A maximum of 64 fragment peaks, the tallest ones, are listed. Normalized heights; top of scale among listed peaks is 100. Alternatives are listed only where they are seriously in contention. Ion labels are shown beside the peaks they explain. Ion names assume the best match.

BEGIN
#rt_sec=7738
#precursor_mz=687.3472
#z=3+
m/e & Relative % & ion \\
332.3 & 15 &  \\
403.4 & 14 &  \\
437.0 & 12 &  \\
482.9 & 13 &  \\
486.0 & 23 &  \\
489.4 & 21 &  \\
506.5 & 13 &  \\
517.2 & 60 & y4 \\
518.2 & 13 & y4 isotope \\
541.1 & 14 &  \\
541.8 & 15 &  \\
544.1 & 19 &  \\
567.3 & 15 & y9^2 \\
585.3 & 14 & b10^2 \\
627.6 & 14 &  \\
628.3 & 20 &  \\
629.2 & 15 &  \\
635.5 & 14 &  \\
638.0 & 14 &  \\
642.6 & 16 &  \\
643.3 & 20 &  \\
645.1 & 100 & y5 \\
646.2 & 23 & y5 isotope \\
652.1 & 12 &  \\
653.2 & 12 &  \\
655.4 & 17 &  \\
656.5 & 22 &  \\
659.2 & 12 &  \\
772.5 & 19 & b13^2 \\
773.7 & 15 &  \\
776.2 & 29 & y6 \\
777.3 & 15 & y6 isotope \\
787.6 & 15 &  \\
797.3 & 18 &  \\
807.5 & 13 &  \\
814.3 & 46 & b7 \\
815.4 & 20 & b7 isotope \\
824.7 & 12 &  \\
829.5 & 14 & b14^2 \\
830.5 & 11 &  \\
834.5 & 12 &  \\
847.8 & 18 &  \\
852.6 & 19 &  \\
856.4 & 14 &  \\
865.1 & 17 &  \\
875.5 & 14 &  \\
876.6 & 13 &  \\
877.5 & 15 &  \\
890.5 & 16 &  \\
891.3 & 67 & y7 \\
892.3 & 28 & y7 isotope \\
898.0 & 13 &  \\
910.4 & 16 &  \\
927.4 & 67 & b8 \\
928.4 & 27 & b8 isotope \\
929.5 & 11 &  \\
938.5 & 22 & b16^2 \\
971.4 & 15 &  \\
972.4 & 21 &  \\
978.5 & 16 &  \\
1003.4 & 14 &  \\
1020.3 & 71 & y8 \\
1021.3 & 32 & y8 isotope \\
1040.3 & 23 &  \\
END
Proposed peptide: IK(+8)SDYAQLLEDMQNAFR(+10)
Reliability: high
Molecular formula: C77[13C]12H140N18[15N]6O29S; Calculated monoisotopic mass: 2059.0163 Da; Precursor error: +1.7 ppm; Share of listed intensity explained: 50%; Bond coverage: 9 of 16; Protein match: V-type proton ATPase catalytic subunit A (ATP6V1A, P38606); Taxon: Homo sapiens; Neutral mass: 2059.020 Da; Order taken from the database: I1-Q7, A15-F16

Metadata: Organism of origin: Homo sapiens. Conditions of this sample: strain: RPE-1; material: cell lysate; extract: GFP nanotrap immunoprecipitation; silac channels: GFP (light), GFP-SNX3 (medium), GFP-SNX12 (heavy). The protease used was trypsin. Which instrument and fragmentation? LTQ Orbitrap Velos and CID. Fragment tolerance: 0.5 m/z.